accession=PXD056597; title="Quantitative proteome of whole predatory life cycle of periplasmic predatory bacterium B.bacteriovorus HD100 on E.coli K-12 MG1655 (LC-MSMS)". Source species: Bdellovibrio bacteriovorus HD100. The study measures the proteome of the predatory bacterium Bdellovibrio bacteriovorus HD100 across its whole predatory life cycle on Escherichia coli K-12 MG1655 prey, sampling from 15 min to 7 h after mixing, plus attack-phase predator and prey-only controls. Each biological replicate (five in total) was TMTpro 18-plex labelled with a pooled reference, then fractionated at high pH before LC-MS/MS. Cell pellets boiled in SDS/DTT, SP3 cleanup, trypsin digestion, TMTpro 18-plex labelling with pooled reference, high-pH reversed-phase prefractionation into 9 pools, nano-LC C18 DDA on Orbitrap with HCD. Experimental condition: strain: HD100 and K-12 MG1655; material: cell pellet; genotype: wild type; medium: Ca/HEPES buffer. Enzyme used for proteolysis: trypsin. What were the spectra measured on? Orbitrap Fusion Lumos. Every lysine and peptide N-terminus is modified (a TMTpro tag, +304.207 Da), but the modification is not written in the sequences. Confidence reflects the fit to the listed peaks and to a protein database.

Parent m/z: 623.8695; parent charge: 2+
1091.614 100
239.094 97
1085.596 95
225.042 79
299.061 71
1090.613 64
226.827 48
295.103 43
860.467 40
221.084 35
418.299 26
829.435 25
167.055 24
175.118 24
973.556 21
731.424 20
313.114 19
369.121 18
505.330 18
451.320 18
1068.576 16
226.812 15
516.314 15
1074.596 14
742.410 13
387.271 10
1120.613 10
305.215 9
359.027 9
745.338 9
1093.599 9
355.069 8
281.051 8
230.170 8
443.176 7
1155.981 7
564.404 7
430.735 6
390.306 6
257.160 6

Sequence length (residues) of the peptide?
Residues: 8.

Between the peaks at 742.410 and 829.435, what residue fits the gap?
Gap of 87.025 observed, consistent with residue mass 87.032 for serine (S).

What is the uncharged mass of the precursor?
The expression (m/z − 1.00728) × 2 evaluates to 1245.724 Da.

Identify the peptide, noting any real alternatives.
#1 ISPEELVR: almost certain

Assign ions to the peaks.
{"y1": 175.118, "y2-NH3": 257.160, "cleaved tag": 305.215, "y3": 387.271, "a1": 390.306, "b1": 418.299, "internal-SPEE": 443.176, "b2": 505.330, "y4": 516.314, "b4": 731.424, "y6": 742.410, "y7": 829.435, "b5": 860.467, "b6": 973.556}

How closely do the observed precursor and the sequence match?
The deviation from the calculated m/z of 623.8699 is -0.7 ppm.

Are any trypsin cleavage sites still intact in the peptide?
Missed cleavages: none.